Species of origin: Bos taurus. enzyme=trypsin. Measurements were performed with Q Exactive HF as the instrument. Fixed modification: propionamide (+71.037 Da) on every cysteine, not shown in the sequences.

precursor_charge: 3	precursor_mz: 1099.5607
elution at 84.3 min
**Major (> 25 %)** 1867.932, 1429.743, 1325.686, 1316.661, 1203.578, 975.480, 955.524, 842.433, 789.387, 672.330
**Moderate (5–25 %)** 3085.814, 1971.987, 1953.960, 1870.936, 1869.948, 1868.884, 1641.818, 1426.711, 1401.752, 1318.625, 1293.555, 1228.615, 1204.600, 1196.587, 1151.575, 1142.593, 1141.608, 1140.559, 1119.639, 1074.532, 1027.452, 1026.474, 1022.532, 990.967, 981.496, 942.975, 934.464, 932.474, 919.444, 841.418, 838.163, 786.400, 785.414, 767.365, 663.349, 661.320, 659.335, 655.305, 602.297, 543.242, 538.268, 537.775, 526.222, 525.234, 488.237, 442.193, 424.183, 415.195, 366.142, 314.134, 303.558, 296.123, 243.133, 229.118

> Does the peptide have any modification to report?
Nope.

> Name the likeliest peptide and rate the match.
REEFVQWVELLPDTQTPSWLGLPNNAEK
Match probability: 0.99

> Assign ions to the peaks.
{"229.12": "internal-VE", "243.13": "internal-EL", "296.12": "internal-PDT-H2O", "314.13": "internal-PDT", "415.20": "b(3)", "442.19": "internal-PDTQ", "488.24": "b(7)²⁺", "526.22": "internal-PNNAE", "537.78": "b(8)²⁺", "543.24": "internal-PDTQT", "602.30": "b(9)²⁺", "655.31": "y(6)-NH3", "661.32": "b(5)", "663.35": "y(12)²⁺", "672.33": "y(6)", "785.41": "y(7)", "789.39": "b(6)", "842.43": "y(8)", "934.46": "y(17)²⁺", "955.52": "y(9)", "975.48": "b(7)", "1074.53": "b(8)", "1141.61": "y(10)", "1203.58": "b(9)", "1228.62": "y(11)", "1316.66": "b(10)", "1325.69": "y(12)", "1401.75": "a(11)", "1426.71": "y(13)", "1429.74": "b(11)", "1641.82": "b(13)", "1867.93": "y(17)", "1870.94": "b(15)", "1953.96": "b(16)-H2O", "1971.99": "b(16)"}

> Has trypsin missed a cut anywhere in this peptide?
Number missed: 1, directly after R1.

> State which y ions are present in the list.
y6, y7, y8, y9, y10, y11, y12, y13 and y17.

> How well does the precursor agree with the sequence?
The deviation from the calculated m/z of 1099.5577 is +2.7 ppm.